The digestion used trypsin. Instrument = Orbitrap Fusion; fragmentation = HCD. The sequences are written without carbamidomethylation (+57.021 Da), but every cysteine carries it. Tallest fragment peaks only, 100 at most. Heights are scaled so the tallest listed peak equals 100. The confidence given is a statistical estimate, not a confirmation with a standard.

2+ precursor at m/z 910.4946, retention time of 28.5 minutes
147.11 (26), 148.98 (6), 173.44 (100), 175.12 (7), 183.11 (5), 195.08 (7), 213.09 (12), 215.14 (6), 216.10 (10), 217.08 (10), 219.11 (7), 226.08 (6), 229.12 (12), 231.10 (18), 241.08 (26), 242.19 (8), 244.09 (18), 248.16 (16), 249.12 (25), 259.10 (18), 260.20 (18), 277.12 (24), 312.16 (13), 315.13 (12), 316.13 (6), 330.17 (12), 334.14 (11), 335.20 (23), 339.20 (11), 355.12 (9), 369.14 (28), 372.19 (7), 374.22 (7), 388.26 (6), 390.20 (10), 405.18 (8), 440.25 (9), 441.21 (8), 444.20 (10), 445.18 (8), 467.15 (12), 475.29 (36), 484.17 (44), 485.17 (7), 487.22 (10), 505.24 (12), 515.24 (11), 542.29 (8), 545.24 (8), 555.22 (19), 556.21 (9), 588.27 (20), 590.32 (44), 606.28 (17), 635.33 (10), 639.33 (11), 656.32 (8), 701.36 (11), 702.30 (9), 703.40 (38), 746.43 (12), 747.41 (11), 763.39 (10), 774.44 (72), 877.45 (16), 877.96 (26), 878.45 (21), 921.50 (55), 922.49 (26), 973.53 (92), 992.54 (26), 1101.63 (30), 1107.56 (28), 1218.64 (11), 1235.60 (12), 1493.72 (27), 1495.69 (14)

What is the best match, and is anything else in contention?
* EFLDTLKPIQSNVSTK [0.99]

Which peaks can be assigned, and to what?
147.11 (y1), 248.16 (y2), 249.12 (a2), 277.12 (b2), 330.17 (LDT internal), 335.20 (y3), 339.20 (PIQ internal), 372.19 (b3-H2O), 390.20 (b3), 487.22 (b4-H2O), 588.27 (b5-H2O), 606.28 (b5), 635.33 (y6), 701.36 (b6-H2O), 763.39 (y7), 973.53 (y9), 1101.63 (y10)